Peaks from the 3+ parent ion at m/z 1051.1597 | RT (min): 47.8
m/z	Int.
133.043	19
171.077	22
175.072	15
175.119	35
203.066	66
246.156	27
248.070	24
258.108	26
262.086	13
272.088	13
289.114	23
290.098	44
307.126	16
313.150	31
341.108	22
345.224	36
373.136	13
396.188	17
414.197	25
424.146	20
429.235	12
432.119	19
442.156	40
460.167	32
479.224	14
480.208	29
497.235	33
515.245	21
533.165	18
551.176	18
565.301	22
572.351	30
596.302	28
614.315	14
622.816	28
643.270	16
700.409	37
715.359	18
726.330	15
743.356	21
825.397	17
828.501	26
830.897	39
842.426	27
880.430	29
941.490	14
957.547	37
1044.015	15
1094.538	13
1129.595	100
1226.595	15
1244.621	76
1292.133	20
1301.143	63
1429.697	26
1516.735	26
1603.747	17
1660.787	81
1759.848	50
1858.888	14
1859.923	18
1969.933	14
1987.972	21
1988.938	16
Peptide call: SDSC[+57.0215]TPTNTTVEVVGSSGQN[+0.9840]GDEKQNIVAR
Confidence in the match: very high, 99%
Mods: carbamidomethylation on C4 and deamidation on N20
Molecular formula: C125H207N39O54S
Calculated monoisotopic mass: 3150.4371 Da
Intensity explained: 71%
Bond coverage: 19 of 29
From protein: Muscarinic acetylcholine receptor M2 (CHRM2, P08172)
Location: 334-363
Observed mass: 3150.457 Da
Order not fixed by the main ion series: S1-D2, C4-T5, P6-T9, E12-V13, G15-S16, G18-Q19, G21-D22, N26-I27
Peaks accounted for:
| m/z | ion |
|---|---|
| 175.119 | y1 |
| 246.156 | y2 |
| 345.224 | y3 |
| 572.351 | y5 |
| 700.409 | y6 |
| 828.501 | y7 |
| 957.547 | y8 |
| 1129.595 | y10 |
| 565.301 | y10^2 |
| 1244.621 | y11 |
| 622.816 | y11^2 |
| 1429.697 | y13 |
| 715.359 | y13^2 |
| 1516.735 | y14 |
| 1660.787 | y16 |
| 830.897 | y16^2 |
| 1759.848 | y17 |
| 880.430 | y17^2 |
| 1987.972 | y19 |
| 1044.015 | y20^2 |
| 1094.538 | y21^2 |
| 1301.143 | y25^2 |
| 203.066 | b2 |
| 290.098 | b3 |
| 551.176 | b5 |
| 1292.133 | y25-18^2 |
| 272.088 | b3-18 |
| 432.119 | b4-18 |
| 533.165 | b5-18 |
| 175.072 | a2 |
| 248.070 | internal-SC[+57.0215] |
| 262.086 | internal-C[+57.0215]T |
| 289.114 | internal-GSSG |
| 313.150 | internal-PTN |
| 414.197 | internal-TPTN |
| 429.235 | internal-TVEV |
| 515.245 | internal-PTNTT |
| 614.315 | internal-PTNTTV |
| 133.043 | immonium C(cam) |

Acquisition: The sample originates from Homo sapiens. Sample details: clinical group: histologically normal; time: adult; material: gallbladder; extract: basic reversed-phase peptide fractionation; method: basic reversed-phase fractionation, LTQ Orbitrap Elite; fraction: 19. For digestion, trypsin was used. Method used for fragmentation: HCD.